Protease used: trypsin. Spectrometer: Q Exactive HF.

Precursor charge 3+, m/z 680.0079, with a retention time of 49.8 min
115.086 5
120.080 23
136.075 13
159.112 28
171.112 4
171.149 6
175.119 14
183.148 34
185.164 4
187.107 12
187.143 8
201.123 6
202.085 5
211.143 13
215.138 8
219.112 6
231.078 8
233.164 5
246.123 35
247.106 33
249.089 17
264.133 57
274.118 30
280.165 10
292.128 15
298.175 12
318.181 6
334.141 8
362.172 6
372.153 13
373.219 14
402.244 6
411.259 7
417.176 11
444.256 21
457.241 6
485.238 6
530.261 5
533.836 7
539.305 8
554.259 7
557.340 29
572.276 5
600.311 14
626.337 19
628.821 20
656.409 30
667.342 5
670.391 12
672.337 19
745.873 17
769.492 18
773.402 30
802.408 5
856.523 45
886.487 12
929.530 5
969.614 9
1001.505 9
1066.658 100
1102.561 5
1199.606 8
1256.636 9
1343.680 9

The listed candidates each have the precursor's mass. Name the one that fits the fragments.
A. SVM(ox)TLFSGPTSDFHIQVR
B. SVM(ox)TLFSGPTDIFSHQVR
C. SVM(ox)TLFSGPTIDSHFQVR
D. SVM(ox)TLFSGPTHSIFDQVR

The peptide is SVM(ox)TLFSGPTDIFSHQVR (B). b and y ions that find a matching peak: 14 for A, 18 for B, 15 for C and 14 for D.

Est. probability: 0.99
Marked peaks: Imm-F at 120.080; a2 at 159.112; y1 at 175.119; b2 at 187.107; b3 at 334.141; internal M(ox)TL at 362.172; y3 at 402.244; b4-H2O at 417.176; b5-H2O at 530.261; y4 at 539.305; y10 2+ at 600.311; y5 at 626.337; y11 2+ at 628.821; y12 2+ at 672.337; y13 2+ at 745.873; y6 at 773.402; y14 2+ at 802.408; y7 at 886.487; y8 at 1001.505; y9 at 1102.561; y10 at 1199.606; y11 at 1256.636; y12 at 1343.680
Likely co-fragmented peptide: QYPISLVLAPTR [z=2] - b2 at 292.128; y3 at 373.219; y4 at 444.256; y5 at 557.340; y6 at 656.409; y7 at 769.492; y8 at 856.523; y9 at 969.614; y10 at 1066.658